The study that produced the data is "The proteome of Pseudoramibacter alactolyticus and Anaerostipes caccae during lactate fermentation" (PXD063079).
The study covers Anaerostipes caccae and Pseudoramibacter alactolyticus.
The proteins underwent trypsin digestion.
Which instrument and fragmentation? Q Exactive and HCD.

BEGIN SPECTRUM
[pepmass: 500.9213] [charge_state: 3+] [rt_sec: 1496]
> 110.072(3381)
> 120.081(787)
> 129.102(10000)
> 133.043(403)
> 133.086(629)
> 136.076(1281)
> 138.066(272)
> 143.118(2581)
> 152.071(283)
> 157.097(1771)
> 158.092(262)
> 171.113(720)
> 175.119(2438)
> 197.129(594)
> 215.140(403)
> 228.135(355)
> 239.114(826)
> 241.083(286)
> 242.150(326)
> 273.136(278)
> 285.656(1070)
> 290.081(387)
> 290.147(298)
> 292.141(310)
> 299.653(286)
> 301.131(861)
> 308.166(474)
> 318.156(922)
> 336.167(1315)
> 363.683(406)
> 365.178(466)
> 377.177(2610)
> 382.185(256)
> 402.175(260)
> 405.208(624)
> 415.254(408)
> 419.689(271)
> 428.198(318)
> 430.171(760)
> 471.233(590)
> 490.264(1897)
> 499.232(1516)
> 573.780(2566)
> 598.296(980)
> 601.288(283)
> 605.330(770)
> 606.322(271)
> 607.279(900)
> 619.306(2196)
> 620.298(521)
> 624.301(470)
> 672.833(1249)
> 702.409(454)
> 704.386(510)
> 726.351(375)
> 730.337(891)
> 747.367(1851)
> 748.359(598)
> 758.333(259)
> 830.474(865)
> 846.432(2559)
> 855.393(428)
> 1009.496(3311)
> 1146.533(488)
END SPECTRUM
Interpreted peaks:
ion	m/z
a2+	129.102
Imm-H	110.072
y8+	1009.496
y3+	377.177
y9++	573.780
y7+	846.432
y1+	175.119
y5+	619.306
y4+	490.264
y6+	747.367
b2+	157.097
int. PTHY	499.232
int. PTH	336.167
Imm-Y	136.076
y11++	672.833
int. PTHYV	598.296
int. PTH-H2O	318.156
y6-NH3+	730.337
int. HY	301.131
int. TH	239.114
int. VP	197.129
y10++	624.301
y6-H2O++	365.178
int. VQ	228.135
y2+	290.147
y5-H2O+	601.288
int. HY-CO	273.136
y1-NH3+	158.092
int. THY	402.175
Proposed sequence: GVPTHYVQELSDR
How sure: confident
Modified residues: none
Error: +3.5 ppm
Intensity explained: 71%
Cleavages seen: 11 of 12
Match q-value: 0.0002
Organism: Anaerostipes caccae
Residues whose order the peaks leave open: G1-V2